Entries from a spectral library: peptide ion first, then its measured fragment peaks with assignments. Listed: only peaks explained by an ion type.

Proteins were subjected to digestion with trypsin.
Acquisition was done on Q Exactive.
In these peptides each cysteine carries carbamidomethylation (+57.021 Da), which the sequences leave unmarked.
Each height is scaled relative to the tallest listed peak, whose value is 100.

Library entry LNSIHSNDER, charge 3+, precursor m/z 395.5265
```text
102.054, 11 <E immonium>
110.071, 100 <H immonium>
112.087, 3 <R-NH3 immonium>
158.092, 2 <y1-NH3>
174.087, 7 <internal NS-CO>
175.118, 24 <y1>
184.071, 3 <internal NS-H2O>
200.139, 2 <a2>
202.082, 13 <internal NS>
211.106, 2 <b2-NH3>
225.098, 8 <internal HS>
251.149, 2 <internal IH>
286.150, 2 <y2-H2O>
287.136, 3 <y2-NH3>
304.160, 66 <y2>
338.180, 2 <internal SIH>
370.156, 3 <y6-H2O^2+>
454.166, 12 <internal HSND>
516.203, 2 <y4-NH3>
533.232, 9 <y4>
620.264, 43 <y5>
739.300, 4 <y6-H2O>
757.316, 54 <y6>
1054.440, 6 <y9-NH3>
```
Estimated confidence: almost certain

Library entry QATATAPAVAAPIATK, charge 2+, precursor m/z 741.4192
```text
101.071, 16 <a1>
129.102, 10 <y1-H2O>
147.112, 5 <y1>
172.108, 14 <a2>
182.091, 13 <b2-H2O>
183.076, 7 <b2-NH3>
200.103, 26 <b2>
240.133, 8 <internal APA>
248.159, 18 <y2>
256.128, 18 <internal TAT-H2O>
268.164, 21 <internal PAV>
274.138, 5 <internal TAT>
282.180, 22 <internal API>
283.140, 19 <b3-H2O>
284.123, 21 <b3-NH3>
301.150, 15 <b3>
319.197, 29 <y3>
339.200, 12 <internal APAV>
355.159, 6 <b4-NH3>
383.226, 5 <internal PIAT>
410.239, 25 <internal PAVAA>
455.225, 7 <b5-H2O>
529.333, 100 <y5>
600.367, 8 <y6>
671.401, 13 <y7>
938.564, 88 <y10>
1009.589, 9 <y11>
```
Estimated confidence: almost certain

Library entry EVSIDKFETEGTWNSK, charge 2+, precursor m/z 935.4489
```text
102.055, 12 <a1>
129.103, 87 <y1-H2O>
130.087, 8 <y1-NH3>
147.113, 15 <y1>
159.092, 49 <W immonium>
201.123, 100 <a2>
229.118, 31 <b2>
234.145, 53 <y2>
244.129, 36 <internal DK>
298.140, 51 <b3-H2O>
316.150, 38 <b3>
348.187, 37 <y3>
1051.457, 12 <y9>
1198.530, 37 <y10>
1318.601, 20 <b12-H2O>
```
Estimated confidence: almost certain

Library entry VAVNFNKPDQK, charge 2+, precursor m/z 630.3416
```text
120.081, 14 <F immonium>
129.103, 52 <y1-H2O>
130.086, 12 <y1-NH3>
143.118, 90 <a2>
147.113, 11 <y1>
171.113, 100 <b2>
214.118, 10 <internal VN>
234.124, 18 <internal NF-CO>
243.145, 14 <internal NK>
257.161, 12 <y2-H2O>
258.145, 42 <y2-NH3>
262.118, 12 <internal NF>
270.181, 12 <b3>
275.172, 26 <y2>
487.253, 83 <y4>
876.453, 13 <y7>
973.474, 13 <y8-NH3>
990.494, 17 <y8>
```
Estimated confidence: almost certain